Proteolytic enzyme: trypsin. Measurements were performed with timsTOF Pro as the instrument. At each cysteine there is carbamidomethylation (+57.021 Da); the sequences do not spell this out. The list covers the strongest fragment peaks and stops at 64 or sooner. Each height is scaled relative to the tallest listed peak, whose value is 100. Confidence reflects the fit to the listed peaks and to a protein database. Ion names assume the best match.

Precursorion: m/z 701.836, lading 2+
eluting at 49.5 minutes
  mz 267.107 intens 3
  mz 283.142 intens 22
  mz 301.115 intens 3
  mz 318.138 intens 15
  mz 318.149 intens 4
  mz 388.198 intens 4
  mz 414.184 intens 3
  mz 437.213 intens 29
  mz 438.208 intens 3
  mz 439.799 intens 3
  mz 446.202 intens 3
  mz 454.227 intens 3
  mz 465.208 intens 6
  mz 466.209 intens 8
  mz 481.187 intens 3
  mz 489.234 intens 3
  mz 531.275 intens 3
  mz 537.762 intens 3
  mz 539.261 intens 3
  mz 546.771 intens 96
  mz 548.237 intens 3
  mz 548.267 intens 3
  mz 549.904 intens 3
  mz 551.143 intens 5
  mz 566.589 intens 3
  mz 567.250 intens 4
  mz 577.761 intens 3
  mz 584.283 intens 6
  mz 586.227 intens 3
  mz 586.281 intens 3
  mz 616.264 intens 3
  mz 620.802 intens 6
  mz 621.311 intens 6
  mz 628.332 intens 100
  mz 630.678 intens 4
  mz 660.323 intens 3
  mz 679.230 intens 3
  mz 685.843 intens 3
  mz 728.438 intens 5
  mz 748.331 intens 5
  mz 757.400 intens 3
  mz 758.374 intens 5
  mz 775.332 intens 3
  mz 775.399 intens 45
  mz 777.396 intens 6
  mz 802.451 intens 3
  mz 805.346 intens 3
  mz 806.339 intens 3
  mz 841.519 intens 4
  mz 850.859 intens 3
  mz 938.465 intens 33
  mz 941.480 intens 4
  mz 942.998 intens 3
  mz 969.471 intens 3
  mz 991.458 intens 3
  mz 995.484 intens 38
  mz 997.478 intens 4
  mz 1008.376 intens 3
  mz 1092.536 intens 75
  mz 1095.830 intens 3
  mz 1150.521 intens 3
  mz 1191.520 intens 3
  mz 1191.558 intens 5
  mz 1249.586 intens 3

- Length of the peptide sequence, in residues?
  It contains 11 residues.

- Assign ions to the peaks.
  - y5, 628.332
- y6, 775.399
- y7, 938.465
- y8, 995.484
- y9, 1092.536
- y9^2, 546.771
- b4, 465.208
- b6, 775.332
- y6-NH3, 758.374
- y9-H2O^2, 537.762
- a2, 283.142
- a4, 437.213
- int(PNEL), 454.227

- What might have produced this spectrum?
  1. YFPGYFPNELR (99%)

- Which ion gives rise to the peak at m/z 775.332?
  Ion: b6. m/z: 775.332. Corresponds to the first 6 residues (YFPGYF), charge 1+.